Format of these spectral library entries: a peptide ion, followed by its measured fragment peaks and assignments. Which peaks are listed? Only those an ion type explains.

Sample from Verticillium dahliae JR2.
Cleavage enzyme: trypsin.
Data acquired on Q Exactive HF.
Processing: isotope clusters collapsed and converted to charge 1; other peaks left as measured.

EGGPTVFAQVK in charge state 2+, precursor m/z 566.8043
• peak 84.045 7 E-H2O immonium
• peak 84.081 6 K-NH3 immonium
• peak 101.071 9 Q immonium
• peak 102.056 3 a1
• peak 120.081 8 F immonium
• peak 127.087 3 int GP-CO
• peak 129.103 12 y1-H2O
• peak 130.086 9 y1-NH3
• peak 147.113 15 y1
• peak 155.081 5 int GP
• peak 169.061 12 b2-H2O
• peak 171.113 18 int PT-CO
• peak 173.128 2 int TV-CO
• peak 181.097 8 int PT-H2O
• peak 183.112 5 int TV-H2O
• peak 187.072 3 b2
• peak 199.108 6 int PT
• peak 200.104 6 int AQ
• peak 200.141 3 int QV-CO
• peak 201.123 2 int TV
• peak 219.114 2 int FA
• peak 228.134 6 int QV
• peak 238.119 15 int GPT-H2O
• peak 246.181 12 y2
• peak 247.145 3 int VF
• peak 256.129 6 int GPT
• peak 299.172 2 int AQV
• peak 347.171 18 int FAQ
• peak 356.228 7 y3-H2O
• peak 357.215 8 y3-NH3
• peak 374.240 7 y3
• peak 424.183 17 b5-H2O
• peak 436.255 2 y8-H2O^2
• peak 445.275 31 y4
• peak 446.240 9 int VFAQ
• peak 592.346 100 y5
• peak 691.416 42 y6
• peak 774.459 2 y7-H2O
• peak 792.465 18 y7
• peak 889.508 5 y8
• peak 946.518 2 y9
Match probability: 0.99

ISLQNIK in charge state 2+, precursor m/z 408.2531
• peak 86.097 100 L/I immonium
• peak 101.071 1 Q immonium
• peak 129.103 4 y1-H2O
• peak 130.086 2 y1-NH3
• peak 147.113 2 y1
• peak 173.129 17 a2
• peak 183.113 2 b2-H2O
• peak 201.124 11 b2
• peak 242.151 2 int LQ
• peak 243.109 3 int QN
• peak 308.192 1 y5^2
• peak 329.184 1 int SLQ
• peak 356.193 7 int LQN
• peak 374.242 8 y3
• peak 443.224 5 int SLQN
• peak 484.288 1 y4-H2O
• peak 485.273 4 y4-NH3
• peak 502.301 4 y4
• peak 556.309 2 b5
• peak 615.384 13 y5
• peak 702.416 26 y6
Match probability: 0.99

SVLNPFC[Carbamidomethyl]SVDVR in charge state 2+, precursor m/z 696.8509
• peak 120.081 9 F immonium
• peak 159.113 47 a2
• peak 175.120 9 y1
• peak 187.108 37 b2
• peak 200.139 3 int LN-CO
• peak 217.134 9 int PF-CO
• peak 228.134 18 int LN
• peak 245.129 6 int PF
• peak 274.187 56 y2
• peak 282.180 2 b3-H2O
• peak 300.192 10 b3
• peak 389.214 2 y3
• peak 490.236 3 y8^2
• peak 575.315 11 y5
• peak 706.288 3 int PFC[Carbamidomethyl]SVD
• peak 735.345 23 y6
• peak 882.413 18 y7
• peak 979.468 100 y8
• peak 1093.502 14 y9
• peak 1206.591 9 y10
Match probability: 0.99

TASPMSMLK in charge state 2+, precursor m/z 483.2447
• peak 70.066 11 P immonium
• peak 74.061 19 a1
• peak 84.082 7 K-NH3 immonium
• peak 86.097 17 L/I immonium
• peak 104.054 5 M immonium
• peak 129.103 10 y1-H2O
• peak 130.087 6 y1-NH3
• peak 145.097 100 a2
• peak 147.113 14 y1
• peak 155.082 1 b2-H2O
• peak 157.097 6 int SP-CO
• peak 159.076 4 int AS
• peak 167.082 1 int SP-H2O
• peak 173.092 77 b2
• peak 185.092 2 int SP
• peak 191.086 1 int MS-CO
• peak 201.106 4 int PM-CO
• peak 219.079 3 int MS
• peak 229.101 4 int PM
• peak 242.187 1 y2-H2O
• peak 260.124 9 b3
• peak 260.197 8 y2
• peak 298.123 9 int SPM-H2O
• peak 316.133 12 int SPM
• peak 388.196 4 y7-H2O^2
• peak 391.239 7 y3
• peak 397.200 2 y7^2
• peak 403.165 4 int SPMS
• peak 447.175 7 int PMSM
• peak 478.269 21 y4
• peak 560.255 4 int PMSML
• peak 609.310 17 y5
• peak 706.362 70 y6
• peak 775.387 1 y7-H2O
• peak 793.402 27 y7
• peak 864.436 2 y8
Match probability: 0.99